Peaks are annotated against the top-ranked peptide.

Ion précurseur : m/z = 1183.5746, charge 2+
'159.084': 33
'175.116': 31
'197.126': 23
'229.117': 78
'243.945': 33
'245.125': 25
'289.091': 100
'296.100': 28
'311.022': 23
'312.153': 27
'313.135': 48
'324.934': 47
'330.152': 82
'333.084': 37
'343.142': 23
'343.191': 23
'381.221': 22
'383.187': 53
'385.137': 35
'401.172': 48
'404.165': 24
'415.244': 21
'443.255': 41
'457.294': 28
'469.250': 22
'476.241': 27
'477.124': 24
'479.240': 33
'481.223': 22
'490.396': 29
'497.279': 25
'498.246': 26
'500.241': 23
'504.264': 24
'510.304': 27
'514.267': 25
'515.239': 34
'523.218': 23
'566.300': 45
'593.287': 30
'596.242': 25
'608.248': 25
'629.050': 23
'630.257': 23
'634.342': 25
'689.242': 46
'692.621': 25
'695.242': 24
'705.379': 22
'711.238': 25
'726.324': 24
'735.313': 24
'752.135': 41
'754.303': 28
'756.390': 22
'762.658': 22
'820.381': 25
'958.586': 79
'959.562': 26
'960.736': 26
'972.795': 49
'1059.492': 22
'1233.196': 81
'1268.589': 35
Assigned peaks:
175.116  y1 +R
469.250  y3 +FF
566.300  y4 +P
1268.589  y10
229.117  b2 +ID
443.255  b4 +IT
514.267  b5 +A
726.324  b7-17
415.244  a4
Best candidate: IDITANDIQ(+0.98)LANPEQYPFFR
Conf.: 0.40
Next best: IDITAN(+0.98)DIQLANPEQYPFFR, probability 0.35
Localization is not certain.
Precursor neutral mass: 2365.135 Da

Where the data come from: Runs compare untreated controls with dexamethasone-treated samples and with dexamethasone-treated samples that also received fluoxetine or a combination labelled Go10 plus CUR50 (possibly curcumin at 50). The design likely tests whether these treatments reverse dexamethasone-induced changes. Experimental condition: treatment: control. Proteins were cut into peptides with trypsin. The technique used to fragment the peptides was CID.